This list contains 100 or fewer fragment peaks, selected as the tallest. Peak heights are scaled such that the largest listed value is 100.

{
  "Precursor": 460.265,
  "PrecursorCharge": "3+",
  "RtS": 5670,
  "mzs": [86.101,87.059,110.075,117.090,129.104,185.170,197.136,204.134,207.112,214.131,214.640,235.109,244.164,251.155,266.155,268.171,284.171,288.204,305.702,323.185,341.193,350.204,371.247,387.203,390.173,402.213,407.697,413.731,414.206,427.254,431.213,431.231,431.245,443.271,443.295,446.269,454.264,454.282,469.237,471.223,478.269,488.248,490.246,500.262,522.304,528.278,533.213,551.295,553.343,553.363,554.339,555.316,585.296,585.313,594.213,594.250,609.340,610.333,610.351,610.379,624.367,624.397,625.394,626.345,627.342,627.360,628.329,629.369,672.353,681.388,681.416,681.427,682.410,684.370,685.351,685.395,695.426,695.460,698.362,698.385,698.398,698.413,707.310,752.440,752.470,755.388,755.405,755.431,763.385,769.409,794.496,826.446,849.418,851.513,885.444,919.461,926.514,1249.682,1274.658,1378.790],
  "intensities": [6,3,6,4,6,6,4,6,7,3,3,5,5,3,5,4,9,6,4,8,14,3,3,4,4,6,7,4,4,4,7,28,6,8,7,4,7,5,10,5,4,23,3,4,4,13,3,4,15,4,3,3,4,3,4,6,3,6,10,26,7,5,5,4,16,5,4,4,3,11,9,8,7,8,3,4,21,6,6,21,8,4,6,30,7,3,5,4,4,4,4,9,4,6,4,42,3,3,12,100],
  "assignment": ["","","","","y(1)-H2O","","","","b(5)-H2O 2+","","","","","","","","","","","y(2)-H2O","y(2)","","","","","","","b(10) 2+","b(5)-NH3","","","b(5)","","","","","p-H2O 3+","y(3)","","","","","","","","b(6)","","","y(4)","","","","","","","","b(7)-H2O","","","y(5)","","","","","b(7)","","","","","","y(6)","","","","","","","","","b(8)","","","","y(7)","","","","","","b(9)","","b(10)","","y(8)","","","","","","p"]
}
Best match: KGSSAPVAAGVIH[Carbamidomethyl]K, weak / KGSSAPVAAGVIHK[Carbamidomethyl], very weak

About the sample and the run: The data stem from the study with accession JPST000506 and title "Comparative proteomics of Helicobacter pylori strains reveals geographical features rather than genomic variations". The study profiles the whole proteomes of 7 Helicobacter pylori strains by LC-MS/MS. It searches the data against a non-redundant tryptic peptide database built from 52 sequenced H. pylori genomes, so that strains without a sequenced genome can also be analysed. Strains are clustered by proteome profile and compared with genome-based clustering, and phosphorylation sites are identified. Sample conditions: organism: Helicobacter pylori. For digestion, trypsin was used.